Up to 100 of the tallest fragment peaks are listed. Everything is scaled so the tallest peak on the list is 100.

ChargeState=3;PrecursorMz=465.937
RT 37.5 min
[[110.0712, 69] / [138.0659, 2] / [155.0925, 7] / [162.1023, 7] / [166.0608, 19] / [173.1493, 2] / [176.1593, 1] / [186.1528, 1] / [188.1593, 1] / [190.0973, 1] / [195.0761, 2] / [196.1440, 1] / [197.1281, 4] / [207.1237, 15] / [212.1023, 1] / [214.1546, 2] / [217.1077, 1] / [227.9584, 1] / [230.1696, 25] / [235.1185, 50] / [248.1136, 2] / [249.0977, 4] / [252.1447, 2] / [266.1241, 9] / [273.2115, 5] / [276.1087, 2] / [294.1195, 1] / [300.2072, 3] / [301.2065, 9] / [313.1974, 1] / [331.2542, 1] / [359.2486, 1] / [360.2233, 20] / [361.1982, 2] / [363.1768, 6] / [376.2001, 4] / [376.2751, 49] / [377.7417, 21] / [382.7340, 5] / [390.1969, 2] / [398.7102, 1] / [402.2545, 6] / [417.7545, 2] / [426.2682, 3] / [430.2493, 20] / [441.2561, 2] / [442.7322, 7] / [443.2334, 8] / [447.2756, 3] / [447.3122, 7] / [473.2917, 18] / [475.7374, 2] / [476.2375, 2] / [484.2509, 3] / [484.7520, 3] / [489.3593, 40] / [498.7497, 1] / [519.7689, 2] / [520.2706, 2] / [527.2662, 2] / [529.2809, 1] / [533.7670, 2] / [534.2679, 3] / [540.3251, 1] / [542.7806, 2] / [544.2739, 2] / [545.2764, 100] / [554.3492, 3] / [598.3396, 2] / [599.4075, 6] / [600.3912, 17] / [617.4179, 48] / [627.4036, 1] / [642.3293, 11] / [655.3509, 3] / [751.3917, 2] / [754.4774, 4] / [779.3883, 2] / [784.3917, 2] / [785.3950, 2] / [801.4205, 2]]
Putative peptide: (tmt)-AEDPHQIK(tmt)
Probability: 99%
Alternative assignments: none
Modifications: a TMT 6/10/11-plex tag on the N-terminus and a TMT 6/10/11-plex tag on K8
Calculated mass: 1394.7924 Da
Bond coverage: 7 of 7
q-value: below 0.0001
Organism: Drosophila melanogaster
Precursor neutral mass: 1394.789 Da
Ions assigned: 110.07 imm. H, 207.12 int(PH-CO), 230.17 cleaved tag, 235.12 int(PH), 266.12 int(HQ), 273.21 a1+, 301.21 b1+, 359.25 y1-NH3+, 363.18 int(PHQ), 376.28 y1+, 377.74 y4++, 390.20 b5++, 402.25 a2+, 417.75 y5-NH3++, 426.27 y5++, 430.25 b2+, 489.36 y2+, 527.27 b3-H2O+, 545.28 b3+, 599.41 y3-H2O+, 600.39 y3-NH3+, 617.42 y3+, 642.33 b4+, 751.39 a5+, 754.48 y4+, 779.39 b5+

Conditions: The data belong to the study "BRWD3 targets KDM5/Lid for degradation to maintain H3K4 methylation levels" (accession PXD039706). Source species: Drosophila melanogaster. The sample: material: embryos; time: 18-24 h after egg laying; extract: anti-HA immunoprecipitation; mixed conditions: BRWD3-HA IP and Oregon-R control IP, 3 replicates each. Protease: trypsin. Fragmentation was carried out by HCD, with Orbitrap Fusion as the instrument.